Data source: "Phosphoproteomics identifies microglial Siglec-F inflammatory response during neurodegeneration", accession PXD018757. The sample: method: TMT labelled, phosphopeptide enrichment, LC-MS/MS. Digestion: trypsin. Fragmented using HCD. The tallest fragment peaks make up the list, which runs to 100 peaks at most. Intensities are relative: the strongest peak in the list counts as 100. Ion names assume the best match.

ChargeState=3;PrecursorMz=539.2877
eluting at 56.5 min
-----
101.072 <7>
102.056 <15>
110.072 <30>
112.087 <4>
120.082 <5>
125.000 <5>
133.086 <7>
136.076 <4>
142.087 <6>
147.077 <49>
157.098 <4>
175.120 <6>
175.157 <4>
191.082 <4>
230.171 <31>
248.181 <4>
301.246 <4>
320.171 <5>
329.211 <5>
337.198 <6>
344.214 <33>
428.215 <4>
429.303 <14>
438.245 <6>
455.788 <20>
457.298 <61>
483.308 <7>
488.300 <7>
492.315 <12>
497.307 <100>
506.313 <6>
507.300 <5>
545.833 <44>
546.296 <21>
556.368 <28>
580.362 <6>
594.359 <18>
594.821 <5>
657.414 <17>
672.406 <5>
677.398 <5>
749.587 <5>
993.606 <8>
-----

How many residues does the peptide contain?
The peptide is 12 residues long.

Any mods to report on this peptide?
Yes, the following: a TMT 6/10/11-plex tag on the N-terminus and phosphorylation on T7.

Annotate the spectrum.
mz,ion
147.077,y1
428.215,y4
344.214,b1
457.298,b2
556.368,b3
657.414,b4
455.788,b6(2+)
546.296,b7(2+)
594.821,b8(2+)
993.606,b7-98
497.307,b7-98(2+)
545.833,b8-98(2+)
594.359,b9-98(2+)
429.303,a2
101.072,Q immonium
112.087,R-17 immonium
230.171,whole tag

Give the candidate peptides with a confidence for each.
[+229.1629]-NIVTPRT[+79.9663]PPPSQ [0.99]